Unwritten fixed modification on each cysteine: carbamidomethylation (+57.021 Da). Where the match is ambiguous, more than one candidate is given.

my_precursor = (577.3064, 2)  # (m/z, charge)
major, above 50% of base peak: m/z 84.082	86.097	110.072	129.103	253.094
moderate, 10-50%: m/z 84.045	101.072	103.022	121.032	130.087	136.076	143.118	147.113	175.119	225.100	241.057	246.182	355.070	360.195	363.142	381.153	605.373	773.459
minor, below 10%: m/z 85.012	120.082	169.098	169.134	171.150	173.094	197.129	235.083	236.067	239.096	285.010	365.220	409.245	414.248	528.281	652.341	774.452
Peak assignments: 84.045 Q-NH3 immonium, 84.082 K-NH3 immonium, 101.072 Q immonium, 110.072 H immonium, 129.103 y1-H2O, 130.087 y1-NH3, 136.076 Y immonium, 147.113 y1, 169.098 int. PA, 169.134 int. PV-CO, 197.129 int. PV, 225.100 a2, 235.083 b2-H2O, 246.182 y2, 253.094 b2, 360.195 int. PVY, 363.142 b3-H2O, 365.220 int. PAPV, 381.153 b3, 409.245 y3, 528.281 int. PAPVY, 605.373 y5, 773.459 y7
Best match: DHQPAPVYVK
Estimated probability: 99%
Mods: none
Elemental formula: C53H80N14O15
Monoisotopic mass: 1152.5928 Da
Error: +4.8 ppm
Intensity explained: 70%
Cleavages seen: 6 of 9
Taxon: Kuenenia stuttgartiensis
Observed mass: 1152.598 Da
Order not fixed by the main ion series: D1-H2, P4-A5, P6-V7

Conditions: Species in the dataset: Candidatus Kuenenia stuttgartensis and Candidatus Brocadia sapporoensis. Conditions of this sample: material: enrichment culture biomass. The proteins underwent trypsin digestion. Setup: Q Exactive, HCD.